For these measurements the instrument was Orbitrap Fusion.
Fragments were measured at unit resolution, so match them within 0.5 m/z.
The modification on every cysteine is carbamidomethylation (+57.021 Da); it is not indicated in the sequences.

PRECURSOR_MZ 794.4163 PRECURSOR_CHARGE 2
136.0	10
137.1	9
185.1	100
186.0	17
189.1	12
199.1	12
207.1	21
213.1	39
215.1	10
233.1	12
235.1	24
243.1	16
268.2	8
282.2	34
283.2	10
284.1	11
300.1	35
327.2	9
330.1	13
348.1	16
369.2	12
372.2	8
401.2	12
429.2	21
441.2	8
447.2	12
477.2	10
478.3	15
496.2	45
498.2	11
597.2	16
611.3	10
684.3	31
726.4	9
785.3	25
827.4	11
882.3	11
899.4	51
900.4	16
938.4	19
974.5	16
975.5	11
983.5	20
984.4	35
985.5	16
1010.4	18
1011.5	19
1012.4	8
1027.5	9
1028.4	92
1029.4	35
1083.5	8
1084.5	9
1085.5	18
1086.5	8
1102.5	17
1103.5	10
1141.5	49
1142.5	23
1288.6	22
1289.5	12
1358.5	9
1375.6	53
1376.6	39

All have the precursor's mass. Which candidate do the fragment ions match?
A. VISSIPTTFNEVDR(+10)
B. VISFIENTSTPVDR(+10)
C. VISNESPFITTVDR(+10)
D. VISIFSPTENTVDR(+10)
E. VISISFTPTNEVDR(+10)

B. Matched b and y ion counts: 7 for A, 13 for B, 5 for C, 7 for D and 5 for E.

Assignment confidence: 99%
Fragment assignments:
300.1  y2+ +DR(+10)
496.2  y4+ +PV
597.2  y5+ +T
684.3  y6+ +S
899.4  y8+ +NT
1028.4  y9+ +E
1141.5  y10+ +I
1288.6  y11+ +F
1375.6  y12+ +S
213.1  b2+ +VI
447.2  b4+ +SF
478.3  y4-H2O+
882.3  y8-NH3+
1010.4  y9-H2O+
1358.5  y12-NH3+
282.2  b3-H2O+
429.2  b4-H2O+
974.5  b9-NH3+
185.1  a2+ or y1+
900.4  y8+ isotope
975.5  b9-NH3+ isotope
1029.4  y9+ isotope
1142.5  y10+ isotope
1289.5  y11+ isotope
1376.6  y12+ isotope